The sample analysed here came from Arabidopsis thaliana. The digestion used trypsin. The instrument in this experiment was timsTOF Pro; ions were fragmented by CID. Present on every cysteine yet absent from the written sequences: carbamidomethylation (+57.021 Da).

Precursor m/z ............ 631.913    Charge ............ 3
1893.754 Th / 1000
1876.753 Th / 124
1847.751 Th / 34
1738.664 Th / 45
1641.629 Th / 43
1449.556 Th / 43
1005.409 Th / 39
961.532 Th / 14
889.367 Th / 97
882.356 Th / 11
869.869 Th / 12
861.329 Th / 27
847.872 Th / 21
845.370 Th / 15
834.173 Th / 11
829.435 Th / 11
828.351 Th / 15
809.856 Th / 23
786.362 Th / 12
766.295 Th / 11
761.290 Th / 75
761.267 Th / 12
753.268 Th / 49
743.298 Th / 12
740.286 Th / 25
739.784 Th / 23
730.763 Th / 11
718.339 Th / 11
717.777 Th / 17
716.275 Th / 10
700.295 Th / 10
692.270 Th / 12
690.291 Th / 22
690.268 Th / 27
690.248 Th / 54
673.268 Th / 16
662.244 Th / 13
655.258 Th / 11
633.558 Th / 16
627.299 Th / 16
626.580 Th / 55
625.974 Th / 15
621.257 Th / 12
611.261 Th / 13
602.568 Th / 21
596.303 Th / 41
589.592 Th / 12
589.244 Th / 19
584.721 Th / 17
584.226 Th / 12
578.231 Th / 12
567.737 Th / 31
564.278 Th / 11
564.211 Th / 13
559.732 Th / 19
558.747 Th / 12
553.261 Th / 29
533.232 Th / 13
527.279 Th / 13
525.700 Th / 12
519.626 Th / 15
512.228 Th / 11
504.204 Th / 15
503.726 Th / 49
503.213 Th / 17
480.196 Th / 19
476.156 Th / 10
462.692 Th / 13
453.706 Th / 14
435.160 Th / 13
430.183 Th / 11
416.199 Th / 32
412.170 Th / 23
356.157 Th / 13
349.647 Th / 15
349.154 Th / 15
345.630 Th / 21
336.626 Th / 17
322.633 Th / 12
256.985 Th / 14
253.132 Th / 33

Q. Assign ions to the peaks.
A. y2 = 253.132; y3 = 416.199; y4 = 553.261; y6 = 845.370; y7 = 1005.409; y7 2+ = 503.213; b5 = 690.248; b5 2+ = 345.630; b6 = 761.290; b7 = 889.367; b11 2+ = 739.784; b12 = 1641.629; b13 = 1738.664; b5-H2O 2+ = 336.626; b6-H2O = 743.298; b10-H2O 2+ = 662.244; b11-H2O 2+ = 730.763; b13-NH3 2+ = 861.329; p = 1893.754; b11 2+ isotope = 740.286

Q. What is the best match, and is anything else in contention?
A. ERDCEAQCYEHYPH - almost certain, 99%

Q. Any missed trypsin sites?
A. 1 missed, following R2.

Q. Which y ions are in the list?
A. y2, y3, y4, y6 and y7.